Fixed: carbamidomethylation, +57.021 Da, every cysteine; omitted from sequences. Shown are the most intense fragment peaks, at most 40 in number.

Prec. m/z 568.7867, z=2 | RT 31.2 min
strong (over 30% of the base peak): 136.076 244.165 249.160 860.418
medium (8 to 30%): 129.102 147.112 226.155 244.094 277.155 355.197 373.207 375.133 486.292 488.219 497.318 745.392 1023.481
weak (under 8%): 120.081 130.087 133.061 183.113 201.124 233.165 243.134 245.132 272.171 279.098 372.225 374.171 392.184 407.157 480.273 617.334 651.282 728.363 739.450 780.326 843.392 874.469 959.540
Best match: LYDQMLEPK
Confidence: near certain
Modifications: none | Error: +0.4 ppm | Species: Escherichia coli | Neutral mass: 1135.559 Da | Order not fixed by the main ion series: none
Peak assignments:
* 129.102 = y1-18
* 130.087 = y1-17
* 136.076 = Y immonium
* 147.112 = y1
* 226.155 = y2-18
* 243.134 = LE internal
* 244.094 = DQ internal
* 244.165 = y2
* 245.132 = ML internal
* 249.160 = a2
* 277.155 = b2
* 279.098 = YD internal
* 355.197 = y3-18
* 373.207 = y3
* 374.171 = b3-18
* 375.133 = DQM internal
* 392.184 = b3
* 407.157 = YDQ internal
* 486.292 = y4
* 488.219 = DQML internal
* 617.334 = y5
* 651.282 = b5
* 728.363 = y6-17
* 745.392 = y6
* 843.392 = y7-17
* 860.418 = y7
* 1023.481 = y8

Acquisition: Organisms in this study: Escherichia coli and Saccharomyces cerevisiae. Sample details: material: recombinant Trx-Pol32 RBM (aa 248-264) fusion protein expressed in E. coli; treatment: in vitro kinase reaction with TAP-tagged Cka2. For digestion, trypsin was used. Spectra were recorded on Orbitrap Exploris 480 using HCD fragmentation.